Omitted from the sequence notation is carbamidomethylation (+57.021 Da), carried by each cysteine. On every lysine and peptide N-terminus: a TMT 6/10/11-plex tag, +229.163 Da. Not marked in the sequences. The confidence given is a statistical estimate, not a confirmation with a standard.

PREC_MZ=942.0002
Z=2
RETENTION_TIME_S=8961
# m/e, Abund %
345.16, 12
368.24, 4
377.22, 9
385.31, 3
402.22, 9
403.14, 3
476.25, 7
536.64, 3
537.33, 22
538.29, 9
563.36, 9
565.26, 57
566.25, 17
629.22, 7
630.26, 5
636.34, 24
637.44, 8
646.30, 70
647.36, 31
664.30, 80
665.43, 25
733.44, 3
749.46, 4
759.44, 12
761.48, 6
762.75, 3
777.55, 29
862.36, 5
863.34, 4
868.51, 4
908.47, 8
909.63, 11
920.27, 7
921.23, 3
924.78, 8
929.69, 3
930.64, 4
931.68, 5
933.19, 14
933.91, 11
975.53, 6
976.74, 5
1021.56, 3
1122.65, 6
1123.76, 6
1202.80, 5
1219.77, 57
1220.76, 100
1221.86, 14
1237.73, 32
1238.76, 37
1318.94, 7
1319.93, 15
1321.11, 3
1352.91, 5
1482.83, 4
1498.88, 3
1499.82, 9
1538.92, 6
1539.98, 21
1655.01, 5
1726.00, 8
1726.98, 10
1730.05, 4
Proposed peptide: DGYVPTIFDNFPLR (prob. 99%)
Modifications: only the fixed ones
Calculated monoisotopic mass: 1881.9828 Da
Mass error: +1.6 ppm
Intensity explained: 55%
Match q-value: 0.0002
Protein: Ras-related small GTPase (PAPYR_9381, A0ABQ8UCN6)
Location: 33-46
Taxon: Paratrimastix pyriformis
Observed mass: 1881.986 Da
Fragment assignments: b1 (345.16), y3-NH3 (368.24), y3 (385.31), b2 (402.22), b2 isotope (403.14), a3 (537.33), b3 (565.26), b3 isotope (566.25), y5-NH3 (629.22), a4 (636.34), y5 (646.30), y5 isotope (647.36), b4 (664.30), b4 isotope (665.43), a5 (733.44), b6 (862.36), b6 isotope (863.34), y7 (908.47), p-H2O^2 (933.19), p-NH3^2 (933.91), b7 (975.53), y8 (1021.56), y10 (1219.77), b9 (1237.73), b11 (1498.88), y13 (1538.92)

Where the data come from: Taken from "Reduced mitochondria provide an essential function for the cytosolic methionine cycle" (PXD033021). Organism: Paratrimastix pyriformis. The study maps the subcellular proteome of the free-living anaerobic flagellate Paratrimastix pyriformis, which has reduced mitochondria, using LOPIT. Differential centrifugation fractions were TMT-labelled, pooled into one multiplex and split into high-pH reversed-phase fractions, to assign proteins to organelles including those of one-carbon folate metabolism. Sample conditions: material: cells; tmt channels: differential centrifugation subcellular fractions (LOPIT). The enzyme used for digestion was trypsin. Recorded with CID fragmentation (instrument: Orbitrap Fusion). Fragment masses are of low resolution, good to about 0.5 m/z.